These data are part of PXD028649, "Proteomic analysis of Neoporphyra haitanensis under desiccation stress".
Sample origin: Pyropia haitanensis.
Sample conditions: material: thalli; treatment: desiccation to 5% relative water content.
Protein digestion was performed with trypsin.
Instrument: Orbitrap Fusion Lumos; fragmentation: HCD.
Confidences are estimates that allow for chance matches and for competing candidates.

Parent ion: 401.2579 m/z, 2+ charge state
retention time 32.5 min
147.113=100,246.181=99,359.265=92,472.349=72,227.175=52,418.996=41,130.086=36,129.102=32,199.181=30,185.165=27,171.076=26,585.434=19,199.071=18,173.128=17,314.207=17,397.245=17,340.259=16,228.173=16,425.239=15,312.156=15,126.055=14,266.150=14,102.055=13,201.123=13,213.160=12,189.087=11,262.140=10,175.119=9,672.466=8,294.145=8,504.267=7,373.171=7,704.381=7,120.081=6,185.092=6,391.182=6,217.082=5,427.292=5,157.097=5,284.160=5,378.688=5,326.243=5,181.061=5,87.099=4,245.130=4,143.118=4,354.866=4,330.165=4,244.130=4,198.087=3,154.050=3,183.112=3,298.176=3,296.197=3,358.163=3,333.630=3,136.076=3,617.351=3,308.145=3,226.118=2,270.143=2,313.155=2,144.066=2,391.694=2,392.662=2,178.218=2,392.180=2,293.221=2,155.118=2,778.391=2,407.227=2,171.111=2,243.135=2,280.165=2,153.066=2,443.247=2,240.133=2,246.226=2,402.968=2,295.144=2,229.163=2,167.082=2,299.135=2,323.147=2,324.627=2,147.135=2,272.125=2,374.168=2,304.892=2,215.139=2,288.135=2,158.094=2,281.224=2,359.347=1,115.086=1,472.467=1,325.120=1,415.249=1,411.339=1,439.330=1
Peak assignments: y1 (147.113); y2 (246.181); y3 (359.265); y4 (472.349); y5 (585.434); y5++ (293.221); y6 (672.466); b2 (217.082); b3 (330.165); b4 (443.247); y1-H2O (129.102); y1-NH3 (130.086); b2-H2O (199.071); b3-H2O (312.156); b4-H2O (425.239); a1 (102.055); a2 (189.087); internal SL-CO (173.128); internal SL-H2O (183.112); internal LV-CO (185.165); internal LL-CO (199.181); internal SL (201.123); internal LV (213.160); internal LL (227.175); internal SLL-H2O (296.197); internal SLL (314.207); internal LLV (326.243); internal LLL (340.259); internal SLLL (427.292); internal LLLV (439.330)
Top candidate: ESLLLVK (prob. 99%)
Chemical formula: C37H68N8O11
Theoretical neutral mass: 800.5008 Da
Error: +0.6 ppm
Intensity explained: 69%
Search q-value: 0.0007
From protein: Uncharacterized protein (I4F81_003466, A0ACC3BSA1)
Location: 672-678
Order not shown by the fragments: none